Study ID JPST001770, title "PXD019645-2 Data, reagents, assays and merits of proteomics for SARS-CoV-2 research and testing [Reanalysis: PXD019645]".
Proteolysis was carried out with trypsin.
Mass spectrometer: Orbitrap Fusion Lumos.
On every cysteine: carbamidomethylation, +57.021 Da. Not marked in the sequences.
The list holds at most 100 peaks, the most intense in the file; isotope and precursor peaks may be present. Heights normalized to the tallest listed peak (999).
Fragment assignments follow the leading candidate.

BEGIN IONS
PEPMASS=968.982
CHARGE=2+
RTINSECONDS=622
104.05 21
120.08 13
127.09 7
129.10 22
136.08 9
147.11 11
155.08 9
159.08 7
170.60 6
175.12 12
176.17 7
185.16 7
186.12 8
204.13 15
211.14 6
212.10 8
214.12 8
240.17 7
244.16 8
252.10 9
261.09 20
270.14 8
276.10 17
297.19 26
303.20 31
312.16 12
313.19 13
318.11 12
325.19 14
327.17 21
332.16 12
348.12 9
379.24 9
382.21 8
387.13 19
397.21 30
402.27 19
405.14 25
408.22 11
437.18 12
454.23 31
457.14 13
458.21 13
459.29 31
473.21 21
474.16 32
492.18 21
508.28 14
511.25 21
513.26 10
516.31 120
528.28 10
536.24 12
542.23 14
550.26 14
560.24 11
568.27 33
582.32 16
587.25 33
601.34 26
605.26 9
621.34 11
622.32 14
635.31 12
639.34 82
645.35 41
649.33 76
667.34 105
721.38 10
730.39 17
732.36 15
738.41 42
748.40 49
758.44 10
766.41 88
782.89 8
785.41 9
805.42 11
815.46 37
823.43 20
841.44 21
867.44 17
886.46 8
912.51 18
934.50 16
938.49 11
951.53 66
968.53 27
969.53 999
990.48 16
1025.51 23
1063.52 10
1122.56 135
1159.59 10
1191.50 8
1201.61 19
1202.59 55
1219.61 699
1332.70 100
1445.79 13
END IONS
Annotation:
- 175.12: y1
- 601.34: y5
- 730.39: y6
- 867.44: y7
- 938.49: y8
- 1025.51: y9
- 513.26: y9 2+
- 1122.56: y10
- 1219.61: y11
- 1332.70: y12
- 1445.79: y13
- 276.10: b3
- 405.14: b4
- 492.18: b5
- 605.26: b6
- 1201.61: y11-H2O
- 1202.59: y11-NH3
- 387.13: b4-H2O
- 474.16: b5-H2O
- 587.25: b6-H2O
- 159.08: int. SA
- 211.14: int. LP
- 261.09: int. ME
- 313.19: int. LAQ
- 318.11: int. GME
- 348.12: int. MES
- 635.31: int. PSAHEL
- 104.05: M immonium
Candidates, best first:
1. SGMESILPPSAHELAQNR: 99%
Mods: none
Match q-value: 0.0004
Observed mass: 1935.949 Da